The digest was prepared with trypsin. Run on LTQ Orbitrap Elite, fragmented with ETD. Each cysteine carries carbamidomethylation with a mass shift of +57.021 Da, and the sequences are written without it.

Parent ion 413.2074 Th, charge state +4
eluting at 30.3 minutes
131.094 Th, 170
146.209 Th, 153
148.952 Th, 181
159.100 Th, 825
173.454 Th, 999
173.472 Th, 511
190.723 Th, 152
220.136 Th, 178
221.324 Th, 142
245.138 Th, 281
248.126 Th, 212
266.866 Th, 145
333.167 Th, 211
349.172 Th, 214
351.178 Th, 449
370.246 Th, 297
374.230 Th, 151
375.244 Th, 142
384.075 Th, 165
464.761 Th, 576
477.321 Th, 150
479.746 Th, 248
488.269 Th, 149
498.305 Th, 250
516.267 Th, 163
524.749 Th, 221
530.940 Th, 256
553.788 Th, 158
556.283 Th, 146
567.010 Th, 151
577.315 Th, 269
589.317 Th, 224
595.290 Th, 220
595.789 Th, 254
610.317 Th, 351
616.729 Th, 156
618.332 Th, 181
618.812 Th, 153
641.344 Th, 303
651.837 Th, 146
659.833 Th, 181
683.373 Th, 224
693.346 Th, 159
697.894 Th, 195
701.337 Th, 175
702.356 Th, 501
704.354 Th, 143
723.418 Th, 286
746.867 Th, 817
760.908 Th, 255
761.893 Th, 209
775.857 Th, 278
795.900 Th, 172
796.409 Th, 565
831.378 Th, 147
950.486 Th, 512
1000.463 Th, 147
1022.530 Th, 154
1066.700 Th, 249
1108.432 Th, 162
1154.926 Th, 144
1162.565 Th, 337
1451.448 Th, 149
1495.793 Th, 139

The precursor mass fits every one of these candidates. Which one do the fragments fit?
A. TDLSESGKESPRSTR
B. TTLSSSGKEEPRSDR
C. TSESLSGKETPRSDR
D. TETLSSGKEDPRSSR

D fits best. Matching c and z ions: 2 for A, 2 for B, 2 for C and 16 for D.

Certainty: almost certain
Fragment matches: z1 at 159.100 | z3 at 333.167 | z4++ at 245.138 | z6 at 701.337 | z6++ at 351.178 | z8++ at 479.746 | z11++ at 595.290 | z12++ at 651.837 | z13++ at 702.356 | c2 at 248.126 | c3 at 349.172 | c7 at 693.346 | c9 at 950.486 | c11 at 1162.565 | c12++ at 659.833 | c14++ at 746.867 | z11++ isotope at 595.789